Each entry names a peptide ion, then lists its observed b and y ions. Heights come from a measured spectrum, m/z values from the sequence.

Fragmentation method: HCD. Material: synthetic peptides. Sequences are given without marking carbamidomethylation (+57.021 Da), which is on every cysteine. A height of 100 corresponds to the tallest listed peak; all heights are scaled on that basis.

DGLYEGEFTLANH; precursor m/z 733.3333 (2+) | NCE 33
156.077 [49] = y1; 173.056 [13] = b2
270.120 [49] = y2; 286.140 [100] = b3
341.157 [47] = y3; 449.203 [8] = b4
454.241 [25] = y4; 555.289 [22] = y5
578.246 [2] = b5; 590.767 [1] = y10^2
635.267 [1] = b6; 702.357 [21] = y6
764.310 [1] = b7; 831.400 [6] = y7
888.421 [40] = y8; 1017.464 [24] = y9
1180.527 [13] = y10

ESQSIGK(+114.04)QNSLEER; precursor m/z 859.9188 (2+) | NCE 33
175.119 [8] = y1; 304.162 [13] = y2
345.140 [4] = b3; 432.173 [9] = b4
433.204 [9] = y3; 546.288 [7] = y4
559.283 [3] = y8^2; 587.794 [6] = y9^2
633.320 [11] = y5; 644.336 [4] = y10^2
687.852 [2] = y11^2; 747.363 [26] = y6
795.398 [2] = y13^2; 844.416 [2] = b7
875.422 [36] = y7; 1117.560 [17] = y8
1174.581 [100] = y9; 1287.665 [17] = y10
1374.697 [20] = y11

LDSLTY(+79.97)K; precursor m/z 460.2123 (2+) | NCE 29
147.113 [9] = y1; 229.118 [39] = b2
316.150 [10] = b3; 390.142 [20] = y2
491.190 [56] = y3; 604.274 [18] = y4
691.306 [100] = y5; 806.333 [61] = y6

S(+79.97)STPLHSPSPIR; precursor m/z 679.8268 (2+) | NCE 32
175.119 [17] = y1; 385.256 [4] = y3
397.219 [32] = y7^2; 453.761 [4] = y8^2
472.288 [3] = y4; 502.288 [49] = y9^2
552.812 [5] = y10^2; 569.341 [79] = y5
656.373 [100] = y6; 793.432 [64] = y7
906.516 [15] = y8; 1003.568 [29] = y9

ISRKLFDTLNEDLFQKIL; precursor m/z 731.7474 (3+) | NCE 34
132.102 [14] = y1; 187.144 [13] = y3^2
201.123 [14] = b2; 245.186 [16] = y2
357.224 [10] = b3; 373.240 [5] = b6^2
373.281 [29] = y3; 430.753 [15] = b7^2
481.277 [22] = b8^2; 485.319 [12] = b4
501.340 [10] = y4; 537.819 [15] = b9^2
594.840 [21] = b10^2; 598.404 [15] = b5
648.408 [10] = y5; 659.362 [16] = b11^2
716.875 [100] = b12^2; 745.472 [23] = b6
761.492 [5] = y6; 773.417 [35] = b13^2
846.951 [17] = b14^2; 860.499 [38] = b7
876.519 [7] = y7; 910.981 [12] = b15^2
961.547 [25] = b8; 975.028 [7] = b16^2
1005.562 [5] = y8; 1074.631 [16] = b9
1119.604 [10] = y9; 1188.674 [6] = b10
1432.743 [13] = b12; 1545.827 [6] = b13

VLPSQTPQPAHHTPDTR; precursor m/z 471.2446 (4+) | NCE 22
213.160 [14] = b2; 276.167 [9] = y2
344.505 [1] = y9^3; 419.543 [3] = y11^3
432.210 [1] = y7^2; 488.246 [1] = y4
516.255 [23] = y9^2; 557.273 [100] = y15^3
594.968 [1] = y16^3; 628.810 [9] = y11^2
679.334 [3] = y12^2; 743.363 [2] = y13^2
786.879 [3] = y14^2

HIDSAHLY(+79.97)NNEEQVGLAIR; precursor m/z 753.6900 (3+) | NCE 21
175.119 [24] = y1; 251.150 [35] = b2
288.203 [10] = y2; 359.240 [21] = y3
387.698 [26] = b7^2; 509.213 [14] = b8^2
529.346 [70] = y5; 566.235 [14] = b9^2
623.256 [13] = b10^2; 628.414 [45] = y6
661.305 [10] = b6; 687.777 [87] = b11^2
752.299 [82] = b12^2; 756.473 [43] = y7
799.882 [11] = y13^2; 816.328 [78] = b13^2
865.862 [100] = b14^2; 885.515 [43] = y8
894.373 [28] = b15^2; 947.446 [9] = y16^2
950.915 [29] = b16^2; 986.433 [25] = b17^2
1004.960 [82] = y17^2; 1014.558 [9] = y9
1042.975 [26] = b18^2; 1061.502 [43] = y18^2

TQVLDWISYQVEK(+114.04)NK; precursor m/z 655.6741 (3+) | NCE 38
147.113 [7] = y1; 230.114 [100] = b2
261.156 [25] = y2; 329.182 [35] = b3
442.266 [8] = b4; 503.294 [43] = y3
557.293 [16] = b5; 632.336 [47] = y4
731.405 [48] = y5; 743.372 [15] = b6
762.378 [3] = y11^2; 856.456 [3] = b7
859.463 [17] = y6; 943.488 [2] = b8
1022.527 [15] = y7; 1109.559 [35] = y8
1222.643 [7] = y9; 1408.722 [2] = y10

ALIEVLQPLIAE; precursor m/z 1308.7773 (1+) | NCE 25
185.128 [2] = b2; 298.213 [6] = b3
332.182 [2] = y3; 427.255 [29] = b4
526.324 [99] = b5; 542.318 [92] = y5
639.408 [88] = b6; 670.377 [28] = y6
767.466 [100] = b7; 783.461 [7] = y7
864.519 [15] = b8; 882.529 [2] = y8
977.603 [37] = b9; 1011.572 [1] = y9
1090.687 [37] = b10; 1161.724 [14] = b11

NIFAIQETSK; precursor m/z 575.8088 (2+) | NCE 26
228.134 [29] = b2; 234.145 [2] = y2
335.193 [2] = y3; 375.203 [11] = b3
446.240 [5] = b4; 462.245 [6] = y8^2
464.235 [3] = y4; 592.294 [9] = y5
705.378 [15] = y6; 776.415 [28] = y7
923.483 [100] = y8

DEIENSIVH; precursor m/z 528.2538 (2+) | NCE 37
156.077 [100] = y1; 245.077 [97] = b2
255.145 [67] = y2; 358.161 [4] = b3
368.229 [9] = y3; 455.261 [11] = y4
569.304 [22] = y5; 698.347 [29] = y6
811.431 [10] = y7